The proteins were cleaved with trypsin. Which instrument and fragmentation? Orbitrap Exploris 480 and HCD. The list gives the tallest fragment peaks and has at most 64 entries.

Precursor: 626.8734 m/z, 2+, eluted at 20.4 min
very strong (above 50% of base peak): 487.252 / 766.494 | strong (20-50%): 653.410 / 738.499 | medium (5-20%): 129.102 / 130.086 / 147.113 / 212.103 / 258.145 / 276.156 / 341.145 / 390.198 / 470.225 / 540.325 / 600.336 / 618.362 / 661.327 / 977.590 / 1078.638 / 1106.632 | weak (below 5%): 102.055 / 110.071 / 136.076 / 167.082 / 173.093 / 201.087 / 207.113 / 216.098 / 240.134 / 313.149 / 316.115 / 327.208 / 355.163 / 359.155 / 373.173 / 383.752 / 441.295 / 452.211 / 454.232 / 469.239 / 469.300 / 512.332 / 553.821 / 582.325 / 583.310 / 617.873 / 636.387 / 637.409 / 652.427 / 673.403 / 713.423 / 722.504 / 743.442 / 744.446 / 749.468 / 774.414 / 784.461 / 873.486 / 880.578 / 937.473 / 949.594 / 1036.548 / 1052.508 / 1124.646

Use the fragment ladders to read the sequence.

In neutral form, the 2+ precursor at m/z 626.8734 has a mass of 1251.732 Da.

Take water plus a proton (19.018) as the start and read the y series from the C-terminus:
y1 147.113: +128.095 = K
y2 276.156: +129.043 = E
y3 390.198: +114.042 = N
y4 487.252: +97.054 = P
y5 600.336: +113.084 = L/I
y6 713.423: +113.087 = L/I
y7 784.461: +71.038 = A
Delta mass, final y ion to intact peptide (MH+): 468.28 = an open gap

Reading the b ions from the N-terminus, with a proton (1.007) as the start:
b? 540.325: +539.318 = an open gap
b? 653.410: +113.085 = L/I
b? 766.494: +113.084 = L/I
b? 977.590: +211.096 = tentatively N + P, order unknown
b? 1106.632: +129.042 = E
MH+ - H2O - last b ion: 128.10 = K

Putting the steps together: <gap 468.28>ALLPNEK. This is not a full sequence. Any L could be I.

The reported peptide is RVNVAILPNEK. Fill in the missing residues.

- RVNV: calculated 468.281, observed 468.28
Whole peptide: calculated 1251.730 Da, measured 1251.732.

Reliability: 99%
Annotation:
ion	m/z
y1	147.113
y2	276.156
y3	390.198
y4	487.252
y5	600.336
y6	713.423
y7	784.461
b5	540.325
b6	653.410
b6++	327.208
b7	766.494
b7++	383.752
b9	977.590
b10	1106.632
b10++	553.821
y1-H2O	129.102
y1-NH3	130.086
y2-H2O	258.145
y3-NH3	373.173
y4-H2O	469.239
y4-NH3	470.225
y5-H2O	582.325
y5-NH3	583.310
b6-NH3	636.387
b7-NH3	749.468
a5	512.332
a7	738.499
a9	949.594
a10	1078.638
prec-H2O++	617.873
prec-NH3++	618.362
int PN	212.103
int PNE	341.145
int LPNE	454.232
E immonium	102.055